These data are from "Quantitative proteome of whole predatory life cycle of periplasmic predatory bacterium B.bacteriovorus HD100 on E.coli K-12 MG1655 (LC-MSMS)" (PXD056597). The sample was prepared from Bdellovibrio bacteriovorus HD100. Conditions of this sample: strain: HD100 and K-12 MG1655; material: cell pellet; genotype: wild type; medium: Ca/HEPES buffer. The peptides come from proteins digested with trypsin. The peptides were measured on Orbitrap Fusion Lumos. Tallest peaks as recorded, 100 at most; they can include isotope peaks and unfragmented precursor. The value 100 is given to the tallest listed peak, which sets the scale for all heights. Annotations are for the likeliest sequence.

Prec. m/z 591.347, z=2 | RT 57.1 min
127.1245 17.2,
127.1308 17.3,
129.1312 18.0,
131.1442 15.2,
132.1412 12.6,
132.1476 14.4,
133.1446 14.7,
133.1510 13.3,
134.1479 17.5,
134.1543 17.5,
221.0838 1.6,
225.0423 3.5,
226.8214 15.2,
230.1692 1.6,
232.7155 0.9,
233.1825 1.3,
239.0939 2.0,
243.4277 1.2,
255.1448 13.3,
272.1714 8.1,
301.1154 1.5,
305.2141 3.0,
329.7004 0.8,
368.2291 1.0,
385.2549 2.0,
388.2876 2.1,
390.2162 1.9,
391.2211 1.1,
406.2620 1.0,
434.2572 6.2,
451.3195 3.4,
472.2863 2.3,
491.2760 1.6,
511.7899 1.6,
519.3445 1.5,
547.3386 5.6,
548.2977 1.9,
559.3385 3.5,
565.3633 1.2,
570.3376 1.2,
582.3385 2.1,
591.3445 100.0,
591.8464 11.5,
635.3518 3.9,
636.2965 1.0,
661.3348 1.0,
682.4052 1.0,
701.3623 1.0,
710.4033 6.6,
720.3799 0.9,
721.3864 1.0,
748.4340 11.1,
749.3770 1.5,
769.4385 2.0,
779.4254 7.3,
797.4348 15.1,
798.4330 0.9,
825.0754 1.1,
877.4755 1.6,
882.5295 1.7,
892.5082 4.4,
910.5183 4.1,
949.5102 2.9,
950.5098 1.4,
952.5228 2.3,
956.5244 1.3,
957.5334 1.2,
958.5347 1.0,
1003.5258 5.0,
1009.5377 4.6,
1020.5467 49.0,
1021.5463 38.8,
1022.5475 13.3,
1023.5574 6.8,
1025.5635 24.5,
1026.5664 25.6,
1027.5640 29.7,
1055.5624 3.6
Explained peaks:
| m/z | ion |
|---|---|
| 272.1714 | y2 |
| 385.2549 | y3 |
| 472.2863 | y4 |
| 635.3518 | y5 |
| 748.4340 | y6 |
| 434.2572 | b1 |
| 547.3386 | b2 |
| 710.4033 | b3 |
| 797.4348 | b4 |
| 910.5183 | b5 |
| 255.1448 | y2-NH3 |
| 368.2291 | y3-NH3 |
| 779.4254 | b4-H2O |
| 892.5082 | b5-H2O |
| 406.2620 | a1 |
| 519.3445 | a2 |
| 682.4052 | a3 |
| 769.4385 | a4 |
| 882.5295 | a5 |
| 582.3385 | precursor-H2O²⁺ |
| 591.3445 | precursor²⁺ |
| 305.2141 | cleaved tag |
| 127.1245 | reporter ion |
| 127.1308 | reporter ion |
| 129.1312 | reporter ion |
| 131.1442 | reporter ion |
| 132.1412 | reporter ion |
| 132.1476 | reporter ion |
| 133.1446 | reporter ion |
| 133.1510 | reporter ion |
| 134.1479 | reporter ion |
| 134.1543 | reporter ion |
| 591.8464 | precursor²⁺ M+1 |
| 798.4330 | b4 M+1 |
Peptide call: [+304.2071]-EIYSIPR (confidence 99%)
Modified residues: a TMTpro tag on the N-terminus; Molecular formula: C48[13C]7H89N11[15N]2O15; Backbone bonds with an ion: 5 of 6; Protein: PilZ domain-containing protein (Bd1996, Q6MLL2); Protein's organism: Bdellovibrio bacteriovorus; Neutral mass: 1180.679 Da